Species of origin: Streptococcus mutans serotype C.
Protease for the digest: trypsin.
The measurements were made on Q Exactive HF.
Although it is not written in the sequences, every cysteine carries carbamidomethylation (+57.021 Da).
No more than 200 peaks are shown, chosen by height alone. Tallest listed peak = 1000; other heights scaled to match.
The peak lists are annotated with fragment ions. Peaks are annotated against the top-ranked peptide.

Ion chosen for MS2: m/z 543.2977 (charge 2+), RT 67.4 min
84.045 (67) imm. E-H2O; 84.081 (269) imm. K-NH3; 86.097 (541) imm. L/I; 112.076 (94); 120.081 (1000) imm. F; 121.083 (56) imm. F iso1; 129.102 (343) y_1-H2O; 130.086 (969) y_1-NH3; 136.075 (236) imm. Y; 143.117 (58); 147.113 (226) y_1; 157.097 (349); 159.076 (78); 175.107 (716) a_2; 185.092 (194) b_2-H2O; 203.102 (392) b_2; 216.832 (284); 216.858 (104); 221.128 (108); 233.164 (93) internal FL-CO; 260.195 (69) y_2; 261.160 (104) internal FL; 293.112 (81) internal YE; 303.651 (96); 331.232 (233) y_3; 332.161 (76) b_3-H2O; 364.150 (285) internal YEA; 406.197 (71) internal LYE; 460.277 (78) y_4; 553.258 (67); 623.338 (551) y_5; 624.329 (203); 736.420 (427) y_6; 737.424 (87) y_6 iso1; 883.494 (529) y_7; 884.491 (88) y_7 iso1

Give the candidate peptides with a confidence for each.
TTFLYEALK
Probability correct: 99%

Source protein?
ABC transporter permease/substrate-binding protein (IGS65_002775, A0AAX1K3S1), residues 276 to 284.

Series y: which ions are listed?
y1, y2, y3, y4, y5, y6 and y7.